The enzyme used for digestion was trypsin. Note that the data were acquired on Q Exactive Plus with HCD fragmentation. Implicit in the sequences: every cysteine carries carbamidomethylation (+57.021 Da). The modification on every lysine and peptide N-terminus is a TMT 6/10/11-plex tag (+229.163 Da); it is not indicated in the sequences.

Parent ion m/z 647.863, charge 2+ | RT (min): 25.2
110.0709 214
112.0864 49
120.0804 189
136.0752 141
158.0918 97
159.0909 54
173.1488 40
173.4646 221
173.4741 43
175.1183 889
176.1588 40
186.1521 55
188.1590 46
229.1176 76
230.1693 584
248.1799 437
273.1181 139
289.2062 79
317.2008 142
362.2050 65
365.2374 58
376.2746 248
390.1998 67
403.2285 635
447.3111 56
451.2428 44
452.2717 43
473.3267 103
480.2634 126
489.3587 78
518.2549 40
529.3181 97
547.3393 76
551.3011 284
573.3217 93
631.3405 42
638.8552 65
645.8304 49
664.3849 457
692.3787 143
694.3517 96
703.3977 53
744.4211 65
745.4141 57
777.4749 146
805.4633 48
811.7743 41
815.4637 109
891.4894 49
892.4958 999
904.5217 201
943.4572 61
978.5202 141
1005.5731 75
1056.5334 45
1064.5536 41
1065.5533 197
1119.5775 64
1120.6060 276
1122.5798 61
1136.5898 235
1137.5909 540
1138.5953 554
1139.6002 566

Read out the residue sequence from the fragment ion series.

The precursor at m/z 647.863 with charge 2+ has a neutral mass of 1293.711 Da.

y series read C-terminus first; origin at water plus a proton (19.018):
y1 175.1183: +156.1005 = R
y3 403.2285: +228.1102 = a gap that could be D + L/I, or E + V, or M + P
y4 518.2549: +115.0264 = D
y5 631.3405: +113.0856 = L/I
y6 744.4211: +113.0806 = L/I
y7 815.4637: +71.0426 = A
y8 978.5202: +163.0565 = Y
Delta (MH+ - last y): 316.20 = S with the terminal +229.16

For the b series, read from the N-terminus and start from a proton (1.007):
b1 317.2008: +316.1935 = S with the terminal +229.16
b2 480.2634: +163.0626 = Y
b3 551.3011: +71.0377 = A
b4 664.3849: +113.0838 = L/I
b5 777.4749: +113.0900 = L/I
b6 892.4958: +115.0209 = D
b7 1005.5731: +113.0773 = L/I
b8 1120.6060: +115.0329 = D
Gap from the last b ion to MH+ - H2O: 156.10 = R

Peptide: SYALLDIDR | calculated mass: 1293.713 Da. The masses do not tell L from I, so that choice is not read from the ladders.

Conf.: 0.99
Peak annotations:
imm. R-NH3	112.0864
imm. Y	136.0752
y1-NH3	158.0918
y1	175.1183
internal LD	229.1176
intact tag	230.1693
y2-NH3	273.1181
a1	289.2062
b1	317.2008
y3	403.2285
a2	452.2717
b2	480.2634
y4	518.2549
b3	551.3011
y5	631.3405
prec-H2O^2	638.8552
b4	664.3849
y6	744.4211
b5	777.4749
y7	815.4637
b6	892.4958
y8	978.5202
b7	1005.5731
b8	1120.6060